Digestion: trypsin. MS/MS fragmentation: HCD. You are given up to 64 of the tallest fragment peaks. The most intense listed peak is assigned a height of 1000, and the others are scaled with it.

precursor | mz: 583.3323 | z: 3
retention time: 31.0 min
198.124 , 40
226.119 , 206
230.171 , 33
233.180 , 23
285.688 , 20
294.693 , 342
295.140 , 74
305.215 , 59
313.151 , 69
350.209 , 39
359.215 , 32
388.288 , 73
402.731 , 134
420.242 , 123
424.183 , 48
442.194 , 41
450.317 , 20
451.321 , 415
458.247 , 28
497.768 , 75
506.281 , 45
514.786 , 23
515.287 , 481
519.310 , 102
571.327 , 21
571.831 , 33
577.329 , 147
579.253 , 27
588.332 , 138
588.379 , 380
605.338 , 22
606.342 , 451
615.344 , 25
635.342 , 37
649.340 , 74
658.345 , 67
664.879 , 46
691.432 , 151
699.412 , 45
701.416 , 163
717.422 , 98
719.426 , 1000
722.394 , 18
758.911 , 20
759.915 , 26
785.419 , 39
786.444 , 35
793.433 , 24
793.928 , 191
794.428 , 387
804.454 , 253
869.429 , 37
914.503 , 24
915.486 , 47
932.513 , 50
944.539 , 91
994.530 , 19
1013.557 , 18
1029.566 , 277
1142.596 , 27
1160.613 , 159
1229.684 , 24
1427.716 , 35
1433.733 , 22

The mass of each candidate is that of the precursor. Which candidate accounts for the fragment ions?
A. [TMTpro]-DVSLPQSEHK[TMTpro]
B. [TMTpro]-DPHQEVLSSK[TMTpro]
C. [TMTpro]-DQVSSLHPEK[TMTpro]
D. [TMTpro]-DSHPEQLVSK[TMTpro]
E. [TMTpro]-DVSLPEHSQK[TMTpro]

Chosen: A ([TMTpro]-DVSLPQSEHK[TMTpro]).

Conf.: 99%
Fragment assignments:
* 198.124 = internal-PQ-CO
* 226.119 = internal-PQ
* 294.693 = y2²⁺
* 295.140 = internal-PQS-H2O
* 305.215 = whole tag
* 313.151 = internal-PQS
* 350.209 = y3-H2O²⁺
* 359.215 = y3²⁺
* 402.731 = y4²⁺
* 420.242 = b1
* 442.194 = internal-PQSE
* 451.321 = y1
* 458.247 = y5-NH3²⁺
* 506.281 = y6-H2O²⁺
* 515.287 = y6²⁺
* 519.310 = b2
* 571.831 = y7²⁺
* 577.329 = parent-H2O³⁺
* 579.253 = internal-PQSEH
* 588.332 = b3-H2O
* 588.379 = y2
* 606.342 = b3
* 615.344 = y8²⁺
* 649.340 = b9²⁺
* 664.879 = y9²⁺
* 691.432 = a4
* 699.412 = y3-H2O
* 701.416 = b4-H2O
* 717.422 = y3
* 719.426 = b4
* 786.444 = y4-H2O
* 804.454 = y4
* 914.503 = y5-H2O
* 915.486 = y5-NH3
* 932.513 = y5
* 944.539 = b6
* 1013.557 = b7-H2O
* 1029.566 = y6
* 1142.596 = b8-H2O
* 1160.613 = b8
* 1229.684 = y8